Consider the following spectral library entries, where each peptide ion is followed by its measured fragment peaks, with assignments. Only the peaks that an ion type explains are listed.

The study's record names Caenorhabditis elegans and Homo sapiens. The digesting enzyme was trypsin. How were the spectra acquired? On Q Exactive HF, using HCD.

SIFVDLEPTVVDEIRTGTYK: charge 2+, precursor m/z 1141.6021
<pre>
173.129  18.8 <a2>
201.124  34.5 <b2>
215.139  5.4 <LE-CO internal>
219.149  9.5 <FV-CO internal>
227.102  5.4 <EP internal>
229.118  7.6 <DL internal>
243.132  6.3 <LE internal>
247.144  6.8 <FV internal>
261.159  5.4 <IF internal>
330.176  7.4 <b3-H2O>
348.192  36.0 <b3>
358.163  8.9 <DLE internal>
362.171  29.2 <FVD internal>
429.245  5.7 <b4-H2O>
447.264  8.8 <b4>
475.256  5.1 <IFVD internal>
544.278  11.5 <b5-H2O>
562.289  13.1 <b5>
657.360  4.9 <b6-H2O>
739.898  13.3 <y13^2>
838.484  9.3 <y7>
967.530  13.1 <y8>
1082.540  8.6 <y9>
1181.617  12.0 <y10>
1280.668  4.8 <y11>
1460.777  6.0 <y13-H2O>
1461.770  8.4 <y13-NH3>
1478.786  100.0 <y13>
1589.812  6.9 <y14-H2O>
1607.836  18.5 <y14>
1720.906  8.8 <y15>
1835.943  15.7 <y16>
</pre>
Estimated probability: 0.99

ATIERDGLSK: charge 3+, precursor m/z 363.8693
<pre>
84.045  11.2 <immonium E-H2O>
84.081  41.1 <immonium K-NH3>
86.097  100.0 <immonium L/I>
101.108  4.9 <immonium K>
102.056  5.6 <immonium E>
112.087  4.1 <immonium R-NH3>
129.102  55.1 <y1-H2O>
130.086  41.9 <y1-NH3>
145.097  39.2 <a2>
147.113  56.8 <y1>
173.092  23.6 <b2>
187.144  57.6 <TI-CO internal>
197.129  21.1 <TI-H2O internal>
201.123  3.7 <LS internal>
215.139  10.4 <TI internal>
216.135  13.3 <y2-H2O>
234.145  27.7 <y2>
338.194  5.5 <y6^2>
393.708  4.7 <y7-H2O^2>
402.714  21.8 <y7^2>
404.249  5.8 <y4>
458.200  3.8 <ERDG internal>
459.257  37.6 <y8^2>
509.781  17.3 <y9^2>
786.410  3.9 <y7-H2O>
804.423  10.0 <y7>
</pre>
Estimated probability: 0.99

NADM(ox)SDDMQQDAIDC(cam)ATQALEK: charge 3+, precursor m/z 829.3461
<pre>
185.129  9.1 <AI internal>
186.087  23.4 <b2>
201.124  10.4 <ID-CO internal>
212.104  9.7 <TQ-H2O internal>
215.139  8.1 <LE-CO internal>
229.119  7.7 <ID internal>
230.114  10.7 <TQ internal>
243.134  7.6 <LE internal>
244.093  39.2 <QD internal>
258.145  25.1 <y2-H2O>
260.106  7.7 <MQ internal>
263.070  8.6 <DM(ox) internal>
276.066  10.0 <DC(cam) internal>
276.157  21.0 <y2>
301.114  11.5 <b3>
301.151  16.4 <ATQ internal>
313.187  8.8 <QAL internal>
315.132  13.9 <QDA internal>
347.101  7.4 <DC(cam)A internal>
389.240  23.0 <y3>
430.138  11.4 <b4-H2O>
448.151  27.3 <b4>
460.278  34.5 <y4>
465.129  8.8 <DM(ox)SD internal>
571.310  9.1 <y5-NH3>
588.337  18.3 <y5>
650.211  11.5 <b6>
689.386  33.8 <y6>
747.223  9.8 <b7-H2O>
765.236  53.5 <b7>
878.265  9.3 <b8-H2O>
879.251  8.2 <b8-NH3>
896.271  18.2 <b8>
920.452  37.8 <y8>
1007.310  7.4 <b9-NH3>
1017.471  8.8 <y9-H2O>
1024.328  14.8 <b9>
1035.479  100.0 <y9>
1148.565  32.2 <y10>
1219.591  13.3 <y11>
1334.623  15.8 <y12>
1338.453  8.6 <b12>
</pre>
Estimated probability: 0.99